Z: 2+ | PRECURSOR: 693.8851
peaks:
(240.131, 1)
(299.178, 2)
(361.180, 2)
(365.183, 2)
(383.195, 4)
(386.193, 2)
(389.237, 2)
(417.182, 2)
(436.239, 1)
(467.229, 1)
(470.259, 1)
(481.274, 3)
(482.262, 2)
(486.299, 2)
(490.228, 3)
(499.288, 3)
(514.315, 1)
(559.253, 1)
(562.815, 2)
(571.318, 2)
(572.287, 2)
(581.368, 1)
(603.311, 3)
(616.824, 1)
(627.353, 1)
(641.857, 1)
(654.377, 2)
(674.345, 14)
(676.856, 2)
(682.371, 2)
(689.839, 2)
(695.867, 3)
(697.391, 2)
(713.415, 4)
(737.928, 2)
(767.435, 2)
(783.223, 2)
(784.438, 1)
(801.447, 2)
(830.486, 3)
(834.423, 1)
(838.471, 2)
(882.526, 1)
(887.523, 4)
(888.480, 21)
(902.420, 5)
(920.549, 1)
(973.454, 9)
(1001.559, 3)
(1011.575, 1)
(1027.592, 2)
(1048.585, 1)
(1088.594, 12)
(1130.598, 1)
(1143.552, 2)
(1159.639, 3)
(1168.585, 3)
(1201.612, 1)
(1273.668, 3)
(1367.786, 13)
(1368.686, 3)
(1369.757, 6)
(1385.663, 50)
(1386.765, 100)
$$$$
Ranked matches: {"LNASLK(hib)ALEGER": "90%"}
PTMs: hydroxyisobutyrylation on K6 | Chemical formula: C59H103N17O21 | Bond coverage: 9 of 11 | Protein match: Melanoma inhibitory activity protein 2 (Mia2, Q91ZV0) | Position in protein: 917-928 | Organism: Mus musculus | Neutral mass: 1385.756 Da
Interpreted peaks:
361.180: y3
481.274: b5-H2O
482.262: b5-NH3
490.228: y4
499.288: b5
571.318: y10-H2O^2+
603.311: y5
674.345: y6
713.415: b6
767.435: b7-NH3
888.480: y7
1001.559: y8
1088.594: y9
1159.639: y10
1273.668: y11
1386.765: precursor

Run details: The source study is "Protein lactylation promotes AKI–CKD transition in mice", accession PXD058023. This one is from Mus musculus. Conditions of this sample: material: kidney. The sample was digested using trypsin. The peptides were measured on timsTOF Pro. The peak lists were processed by MaxQuant, which moves fragments of known charge to their 1+ m/z.